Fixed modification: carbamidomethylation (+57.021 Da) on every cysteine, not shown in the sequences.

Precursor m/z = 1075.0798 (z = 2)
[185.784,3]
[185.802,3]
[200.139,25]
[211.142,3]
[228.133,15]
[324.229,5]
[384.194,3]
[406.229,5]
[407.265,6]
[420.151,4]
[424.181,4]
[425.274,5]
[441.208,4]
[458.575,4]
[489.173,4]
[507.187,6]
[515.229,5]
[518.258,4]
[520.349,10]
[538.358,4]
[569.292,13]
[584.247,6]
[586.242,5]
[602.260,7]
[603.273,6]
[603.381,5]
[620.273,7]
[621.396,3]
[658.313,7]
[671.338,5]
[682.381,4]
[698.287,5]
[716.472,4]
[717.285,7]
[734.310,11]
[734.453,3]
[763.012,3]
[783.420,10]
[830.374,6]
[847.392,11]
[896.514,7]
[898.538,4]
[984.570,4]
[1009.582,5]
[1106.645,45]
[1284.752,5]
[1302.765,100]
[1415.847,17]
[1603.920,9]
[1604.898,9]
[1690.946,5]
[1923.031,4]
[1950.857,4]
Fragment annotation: 406.229 -> y(4); 569.292 -> y(5); 682.381 -> y(6); 783.420 -> y(7); 896.514 -> y(8); 1009.582 -> y(9); 1106.645 -> y(10); 1302.765 -> y(12); 1415.847 -> y(13); 1603.920 -> y(15); 1690.946 -> y(16); 228.133 -> b(2); 603.273 -> b(7); 734.310 -> b(8); 847.392 -> b(9); 1284.752 -> y(12)-18; 384.194 -> b(4)-18; 441.208 -> b(5)-18; 586.242 -> b(7)-17; 717.285 -> b(8)-17; 830.374 -> b(9)-17; 200.139 -> a(2); 211.142 -> int(LP); 324.229 -> int(PLL); 407.265 -> int(LPVP); 425.274 -> int(PLLT); 520.349 -> int(PVPLL); 538.358 -> int(PLLTI); 621.396 -> int(PVPLLT)
Proposed peptide: NISSGSGMLPVPLLTIYSATK - very strong, 99%
Mods: none | Chemical formula: C96H161N23O30S | Monoisotopic mass: 2148.1500 Da | Intensity explained: 76% | Backbone bonds with an ion: 13 of 20 | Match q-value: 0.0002 | Source protein: Very-long-chain 3-oxoacyl-CoA reductase (HSD17B12, Q53GQ0) | Protein's organism: Homo sapiens | Neutral mass: 2148.145 Da | Specificity: one end was not made by the enzyme

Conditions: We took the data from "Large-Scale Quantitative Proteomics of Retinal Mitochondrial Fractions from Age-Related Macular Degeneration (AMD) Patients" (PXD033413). Sample origin: Homo sapiens. Recorded for this sample: material: retinal pigment epithelium, organelle-enriched fraction; clinical group: early AMD (Minnesota Grading System stage 2). Digestion: trypsin. These spectra were measured on Orbitrap Fusion Lumos.